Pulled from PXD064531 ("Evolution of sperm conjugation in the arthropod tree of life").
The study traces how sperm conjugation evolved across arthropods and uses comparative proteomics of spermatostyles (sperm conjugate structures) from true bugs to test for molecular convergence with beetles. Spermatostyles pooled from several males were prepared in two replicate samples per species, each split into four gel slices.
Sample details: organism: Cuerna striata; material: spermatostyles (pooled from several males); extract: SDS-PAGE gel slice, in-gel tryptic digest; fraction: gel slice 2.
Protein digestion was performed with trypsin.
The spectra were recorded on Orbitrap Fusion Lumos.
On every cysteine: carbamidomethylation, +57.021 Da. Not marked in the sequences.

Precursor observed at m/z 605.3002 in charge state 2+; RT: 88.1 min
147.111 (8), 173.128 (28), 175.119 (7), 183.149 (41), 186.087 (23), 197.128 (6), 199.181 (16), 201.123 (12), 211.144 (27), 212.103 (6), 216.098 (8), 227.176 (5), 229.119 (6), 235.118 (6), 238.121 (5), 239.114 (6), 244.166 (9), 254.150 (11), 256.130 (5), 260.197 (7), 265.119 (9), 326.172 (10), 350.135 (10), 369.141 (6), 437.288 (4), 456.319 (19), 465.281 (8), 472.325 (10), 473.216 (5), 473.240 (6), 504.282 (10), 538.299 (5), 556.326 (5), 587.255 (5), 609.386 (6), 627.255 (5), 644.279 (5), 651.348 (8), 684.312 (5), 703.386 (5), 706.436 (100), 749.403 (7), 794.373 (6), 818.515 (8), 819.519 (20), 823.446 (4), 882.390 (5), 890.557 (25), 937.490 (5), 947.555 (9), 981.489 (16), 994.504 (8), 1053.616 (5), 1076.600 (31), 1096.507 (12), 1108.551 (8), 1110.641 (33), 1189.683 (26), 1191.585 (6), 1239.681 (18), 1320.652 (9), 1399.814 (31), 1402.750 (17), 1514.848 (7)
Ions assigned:
147.111 y1 +K
244.166 y2 +P
504.282 y4 +PY
651.348 y5 +F
981.489 y8 +GSW
1096.507 y9 +D
229.119 b2 +LD
201.123 a2
Peptide: LDGSWFPYPK
Confidence in the match: probable, 90%
Calculated monoisotopic mass: 1208.5866 Da; Error: -0.6 ppm; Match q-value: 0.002; Source protein: Uncharacterized protein (g.44860, A0A1B6ELW1); Measured neutral mass: 1208.586 Da; Order taken from the database: G3-W5, P7-Y8